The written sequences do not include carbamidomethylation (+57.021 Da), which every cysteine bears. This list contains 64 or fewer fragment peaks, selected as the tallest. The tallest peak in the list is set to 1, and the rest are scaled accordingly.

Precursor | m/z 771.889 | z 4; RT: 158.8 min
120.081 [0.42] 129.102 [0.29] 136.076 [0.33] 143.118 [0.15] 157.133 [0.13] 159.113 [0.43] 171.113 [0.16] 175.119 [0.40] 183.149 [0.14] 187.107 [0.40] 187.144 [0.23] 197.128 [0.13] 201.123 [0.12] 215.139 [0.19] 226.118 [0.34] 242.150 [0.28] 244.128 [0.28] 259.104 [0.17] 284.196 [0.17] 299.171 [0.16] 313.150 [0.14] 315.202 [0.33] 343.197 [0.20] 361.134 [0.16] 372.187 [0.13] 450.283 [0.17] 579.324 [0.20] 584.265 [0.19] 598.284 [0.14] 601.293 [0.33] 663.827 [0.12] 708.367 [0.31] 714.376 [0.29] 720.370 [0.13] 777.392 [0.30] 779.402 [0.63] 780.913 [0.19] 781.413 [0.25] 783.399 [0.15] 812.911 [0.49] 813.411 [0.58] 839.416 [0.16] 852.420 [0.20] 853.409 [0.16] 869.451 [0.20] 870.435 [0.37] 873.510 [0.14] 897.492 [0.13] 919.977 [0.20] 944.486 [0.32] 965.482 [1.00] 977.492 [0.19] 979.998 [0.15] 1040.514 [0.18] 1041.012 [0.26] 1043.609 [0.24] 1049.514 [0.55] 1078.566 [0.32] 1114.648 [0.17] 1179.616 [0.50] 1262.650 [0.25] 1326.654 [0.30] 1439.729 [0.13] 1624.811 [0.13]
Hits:
#1 VSGVSGNLSSVGSDTLANLM[Oxidation]TLWAEEFKR (very strong, 99%)
Modified residues: oxidation on M20
Calculated monoisotopic mass: 3083.5234 Da
Matched intensity: 78%
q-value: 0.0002
Order not shown by the fragments: V1-S2, S5-N7, S9-V11, G12-S13, F27-K28
Labelled peaks: imm(F) 120.081 | a2 159.113 | y1 175.119 | b2 187.107 | int TL-CO 187.144 | int TL-H2O 197.128 | int LS 201.123 | int TL 215.139 | b3-H2O 226.118 | b3 244.128 | int SGN 259.104 | int LAN 299.171 | a4 315.202 | b4 343.197 | int GSDT 361.134 | int SGNL 372.187 | y3 450.283 | y4 579.324 | b7-NH3 584.265 | b7 601.293 | y10(2+) 663.827 | y5 708.367 | b8 714.376 | y11(2+) 720.370 | y12(2+) 777.392 | y6 779.402 | y13-CH4SO(2+) 780.913 | y13-CH4SO(2+) 13C 781.413 | b9-H2O 783.399 | y13(2+) 812.911 | y13(2+) 13C 813.411 | y14(2+) 869.451 | b10-H2O 870.435 | y15(2+) 919.977 | y7 965.482 | y16(2+) 977.492 | y18-H2O(2+) 1040.514 | y18-NH3(2+) 1041.012 | y18(2+) 1049.514 | y8 1078.566 | y9 1179.616 | y10-CH4SO 1262.650 | y10 1326.654 | y11 1439.729 | y13 1624.811

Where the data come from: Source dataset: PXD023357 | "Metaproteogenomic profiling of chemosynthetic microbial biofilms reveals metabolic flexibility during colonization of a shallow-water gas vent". Sample details: organism: microbial mat metagenome (Epsilon- and Gammaproteobacteria); material: filamentous microbial biofilm; setting: shallow-water marine gas vent, about 3 m depth; extract: total protein, Laemmli buffer and urea, in-gel trypsin digest; method: label-free nanoLC-MS/MS, C18, Q Exactive HF, data-dependent acquisition. The peptides result from digestion with trypsin.